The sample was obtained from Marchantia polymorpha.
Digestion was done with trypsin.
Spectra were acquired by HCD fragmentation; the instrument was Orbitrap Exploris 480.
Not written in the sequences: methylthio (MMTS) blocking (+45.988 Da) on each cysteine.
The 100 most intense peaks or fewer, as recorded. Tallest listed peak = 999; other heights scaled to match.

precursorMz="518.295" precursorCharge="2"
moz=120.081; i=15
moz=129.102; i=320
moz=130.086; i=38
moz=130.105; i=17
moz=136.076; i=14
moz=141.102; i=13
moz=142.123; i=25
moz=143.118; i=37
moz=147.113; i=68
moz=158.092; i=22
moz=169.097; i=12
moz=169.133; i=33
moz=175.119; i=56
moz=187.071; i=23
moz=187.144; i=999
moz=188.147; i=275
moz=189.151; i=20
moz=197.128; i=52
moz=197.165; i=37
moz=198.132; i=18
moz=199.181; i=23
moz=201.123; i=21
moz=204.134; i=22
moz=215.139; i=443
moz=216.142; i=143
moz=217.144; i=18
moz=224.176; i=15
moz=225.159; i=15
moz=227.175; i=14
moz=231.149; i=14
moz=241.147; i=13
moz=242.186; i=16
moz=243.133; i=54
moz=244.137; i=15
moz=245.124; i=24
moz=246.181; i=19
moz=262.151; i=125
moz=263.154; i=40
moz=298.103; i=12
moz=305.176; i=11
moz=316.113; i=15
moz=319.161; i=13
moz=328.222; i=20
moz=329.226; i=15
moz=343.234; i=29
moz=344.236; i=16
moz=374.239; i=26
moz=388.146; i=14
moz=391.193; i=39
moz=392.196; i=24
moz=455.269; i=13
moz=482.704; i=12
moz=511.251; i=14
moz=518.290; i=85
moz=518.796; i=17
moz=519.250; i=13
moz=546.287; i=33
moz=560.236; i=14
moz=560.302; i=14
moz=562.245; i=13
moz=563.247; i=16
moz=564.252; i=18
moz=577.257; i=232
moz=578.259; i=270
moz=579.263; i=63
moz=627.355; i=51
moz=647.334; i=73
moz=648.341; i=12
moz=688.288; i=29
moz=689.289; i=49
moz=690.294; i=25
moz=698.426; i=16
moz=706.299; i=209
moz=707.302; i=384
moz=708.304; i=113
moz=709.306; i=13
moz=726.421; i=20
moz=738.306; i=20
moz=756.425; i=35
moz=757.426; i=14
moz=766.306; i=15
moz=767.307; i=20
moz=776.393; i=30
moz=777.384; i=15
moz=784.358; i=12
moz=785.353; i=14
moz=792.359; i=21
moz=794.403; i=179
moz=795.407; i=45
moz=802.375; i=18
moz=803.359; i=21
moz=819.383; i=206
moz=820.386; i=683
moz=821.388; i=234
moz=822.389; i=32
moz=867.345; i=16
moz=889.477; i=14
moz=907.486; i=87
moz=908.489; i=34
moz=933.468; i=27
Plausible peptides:
  KLFTGDNLK [90%]
Formula: C47H78N12O14; Calculated mass: 1034.5760 Da; Bond coverage: 7 of 8
Peak annotations:
120.081: imm(F)
129.102: y1-H2O
130.086: y1-NH3
130.105: y1-H2O M+1
147.113: y1
224.176: b2-H2O
225.159: b2-NH3
242.186: b2
374.239: y3
546.287: y5
647.334: y6
648.341: y6 M+1
776.393: b7
777.384: y7-NH3
794.403: y7
795.407: y7 M+1
889.477: b8
907.486: y8
908.489: y8 M+1
Further peaks fit a co-eluting peptide: TLLEGEESR [z=2] - y1 175.119, b2 215.139, y2 262.151, b3 328.222, y3 391.193, y5 577.257, y6 706.299, y7 819.383